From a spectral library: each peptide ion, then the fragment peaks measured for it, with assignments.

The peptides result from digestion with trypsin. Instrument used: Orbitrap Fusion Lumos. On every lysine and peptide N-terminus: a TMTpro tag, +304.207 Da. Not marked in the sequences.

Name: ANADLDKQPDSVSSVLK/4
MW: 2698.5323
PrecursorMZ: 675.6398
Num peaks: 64
159.113 3 int SV-CO
187.107 2 int SV
213.087 6 int PD
226.815 3
229.118 3 int DL
230.170 4
233.178 2
249.098 2
256.129 4 int SVS-H2O
274.139 2 int SVS
282.108 10 int PDS-H2O
300.118 10 int PDS
305.214 10 tag ion
323.226 3
338.683 4
353.182 4
371.192 3
376.252 6 b1
381.177 4
388.288 13
395.222 3
405.314 2
446.263 3
450.334 2
451.320 59 y1
468.209 2
490.295 10 b2
508.342 4
535.306 4
547.346 2
548.335 5 int DK
561.330 6 b3
561.370 5 int KQ
563.401 3
564.404 72 y2
575.768 3
619.354 3
654.893 3
663.472 9 y3
668.890 39 b7++
677.407 3
718.921 15
723.913 4 b8-H2O++
724.412 5 b8-NH3++
732.417 6
732.919 100 b8++
750.504 8 y4
789.439 5 b5
801.517 2
837.536 13 y5
838.958 9 b10++
873.469 9 b11-H2O++
882.475 7 b11++
904.468 10 b6
921.493 2
923.003 3 b12-H2O++
932.007 4 b12++
966.519 2 b13-H2O++
975.529 2 b13++
1001.031 4
1010.035 8 b14-H2O++
1303.699 2
1304.699 3
1309.707 3
ID confidence: very strong, 99%